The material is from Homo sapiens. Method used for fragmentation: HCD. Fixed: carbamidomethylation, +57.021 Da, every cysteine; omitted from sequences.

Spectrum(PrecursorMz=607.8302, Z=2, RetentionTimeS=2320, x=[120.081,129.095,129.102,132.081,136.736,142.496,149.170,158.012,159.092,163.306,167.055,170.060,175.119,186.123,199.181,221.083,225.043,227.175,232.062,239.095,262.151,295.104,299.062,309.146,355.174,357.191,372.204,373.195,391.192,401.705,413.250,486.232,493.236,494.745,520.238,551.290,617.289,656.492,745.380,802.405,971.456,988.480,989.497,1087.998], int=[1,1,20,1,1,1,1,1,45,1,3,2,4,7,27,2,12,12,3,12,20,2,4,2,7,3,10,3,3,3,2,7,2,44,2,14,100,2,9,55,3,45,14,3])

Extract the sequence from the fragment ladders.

The precursor's neutral mass is 1213.646 Da, given m/z 607.8302 and charge 2+.

y ions, from the C-terminus, starting at water plus a proton (19.018):
y1 175.119: +156.101 = R
y2 262.151: +87.032 = S
y3 391.192: +129.041 = E
y4 520.238: +129.046 = E
y5 617.289: +97.051 = P
y6 745.380: +128.091 = K
y7 802.405: +57.025 = G
y8 988.480: +186.075 = W
Intact peptide (MH+) less the final y ion: 226.17 = perhaps L/I + L/I

b ladder, read from the N-terminal end, beginning with a proton (1.007):
b2 227.175: +226.168 = perhaps L/I + L/I
b3 413.250: +186.075 = W

Together the steps give [226.168 Da]WGKPEESR, with each open stretch written as its mass.

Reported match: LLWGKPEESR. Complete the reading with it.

226.168: LL, 226.168 by calculation
Total: 1213.646 Da calculated, 1213.646 Da from the precursor.

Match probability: 0.99
Peak labels:
617.289	y5
802.405	y7
159.092	imm W
988.480	y8
494.745	y8²⁺
199.181	a2
262.151	y2
551.290	y9²⁺
227.175	b2
372.204	int WGK
745.380	y6
186.123	int GK
486.232	y8-NH3²⁺
175.119	y1
401.705	y7²⁺
391.192	y3
357.191	int LWG
373.195	y6²⁺
971.456	y8-NH3
309.146	y5²⁺
520.238	y4
413.250	b3